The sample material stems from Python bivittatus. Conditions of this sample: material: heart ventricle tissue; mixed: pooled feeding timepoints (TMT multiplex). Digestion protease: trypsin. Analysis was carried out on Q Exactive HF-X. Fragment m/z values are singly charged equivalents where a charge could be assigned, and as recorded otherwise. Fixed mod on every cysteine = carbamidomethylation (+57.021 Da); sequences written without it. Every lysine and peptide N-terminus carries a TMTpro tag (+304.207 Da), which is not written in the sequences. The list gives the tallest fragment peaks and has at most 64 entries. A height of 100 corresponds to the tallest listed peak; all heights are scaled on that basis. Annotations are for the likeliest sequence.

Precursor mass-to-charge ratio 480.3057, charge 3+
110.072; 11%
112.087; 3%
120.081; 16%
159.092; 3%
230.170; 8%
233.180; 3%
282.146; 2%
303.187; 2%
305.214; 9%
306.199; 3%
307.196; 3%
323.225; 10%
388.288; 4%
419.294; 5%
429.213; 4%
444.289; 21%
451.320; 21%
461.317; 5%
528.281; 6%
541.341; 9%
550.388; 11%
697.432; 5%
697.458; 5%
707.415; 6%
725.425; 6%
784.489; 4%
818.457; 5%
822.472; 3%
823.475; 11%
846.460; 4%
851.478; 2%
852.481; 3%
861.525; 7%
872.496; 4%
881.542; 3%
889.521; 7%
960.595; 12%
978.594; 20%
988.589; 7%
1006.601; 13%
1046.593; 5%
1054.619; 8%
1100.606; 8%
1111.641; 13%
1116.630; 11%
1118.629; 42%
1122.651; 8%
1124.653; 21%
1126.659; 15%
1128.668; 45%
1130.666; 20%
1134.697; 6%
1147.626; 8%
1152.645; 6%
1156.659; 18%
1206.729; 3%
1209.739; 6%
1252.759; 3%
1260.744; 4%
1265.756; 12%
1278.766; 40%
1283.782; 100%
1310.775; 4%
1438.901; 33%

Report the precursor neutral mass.
Neutral mass: 1437.895 Da; formula: (m/z − 1.00728) × 3.

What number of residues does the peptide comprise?
7 residues long.

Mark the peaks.
y1 +K (451.32), y2 +V (550.39), y3 +F (697.46), y4 +S (784.49), y5 +P (881.54), y6 +P (978.59), b1 +R (461.32), b5 (889.52), b6 +V (988.59), b2-NH3 (541.34), b4-NH3 (725.43), b5-NH3 (872.50), a5 (861.53), a6 (960.60), precursor (1438.90), Imm-R-NH3 (112.09), Imm-F (120.08), whole tag (305.21)

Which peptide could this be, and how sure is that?
RPPSFVK
Certainty: 99%

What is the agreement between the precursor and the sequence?
Expected m/z 480.3057; deviation 0.0 ppm.